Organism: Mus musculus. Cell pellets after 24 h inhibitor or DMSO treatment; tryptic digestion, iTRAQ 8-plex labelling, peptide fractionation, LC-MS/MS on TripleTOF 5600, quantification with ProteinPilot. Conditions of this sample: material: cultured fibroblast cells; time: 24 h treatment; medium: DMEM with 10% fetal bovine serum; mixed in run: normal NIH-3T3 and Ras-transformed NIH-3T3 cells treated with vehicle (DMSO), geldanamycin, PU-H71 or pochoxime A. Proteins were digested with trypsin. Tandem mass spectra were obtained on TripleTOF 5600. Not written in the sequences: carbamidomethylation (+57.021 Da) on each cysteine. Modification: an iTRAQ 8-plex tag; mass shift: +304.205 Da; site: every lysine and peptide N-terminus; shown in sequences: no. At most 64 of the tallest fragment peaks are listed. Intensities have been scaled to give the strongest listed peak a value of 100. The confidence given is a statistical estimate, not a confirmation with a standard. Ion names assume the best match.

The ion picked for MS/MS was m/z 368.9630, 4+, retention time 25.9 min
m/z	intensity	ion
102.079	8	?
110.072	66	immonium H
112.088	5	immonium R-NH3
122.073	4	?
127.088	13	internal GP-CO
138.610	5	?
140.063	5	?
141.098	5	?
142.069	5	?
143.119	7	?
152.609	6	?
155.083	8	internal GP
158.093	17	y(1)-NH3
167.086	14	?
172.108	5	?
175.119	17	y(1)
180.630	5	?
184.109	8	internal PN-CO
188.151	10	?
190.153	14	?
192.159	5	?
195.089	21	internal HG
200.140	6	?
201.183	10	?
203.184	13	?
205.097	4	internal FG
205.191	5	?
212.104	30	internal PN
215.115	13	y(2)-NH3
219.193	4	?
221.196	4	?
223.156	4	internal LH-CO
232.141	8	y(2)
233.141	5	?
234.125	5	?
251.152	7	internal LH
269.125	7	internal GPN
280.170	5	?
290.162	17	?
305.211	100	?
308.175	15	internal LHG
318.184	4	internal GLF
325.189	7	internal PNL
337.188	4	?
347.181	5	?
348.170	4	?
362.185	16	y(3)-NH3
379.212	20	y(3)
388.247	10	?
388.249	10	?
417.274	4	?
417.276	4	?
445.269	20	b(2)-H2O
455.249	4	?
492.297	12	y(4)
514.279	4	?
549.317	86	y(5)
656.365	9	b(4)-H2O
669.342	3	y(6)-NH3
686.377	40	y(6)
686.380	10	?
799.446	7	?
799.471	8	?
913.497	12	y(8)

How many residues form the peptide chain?
The peptide has 11 residues.

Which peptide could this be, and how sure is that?
TGPNLHGLFGR (0.99)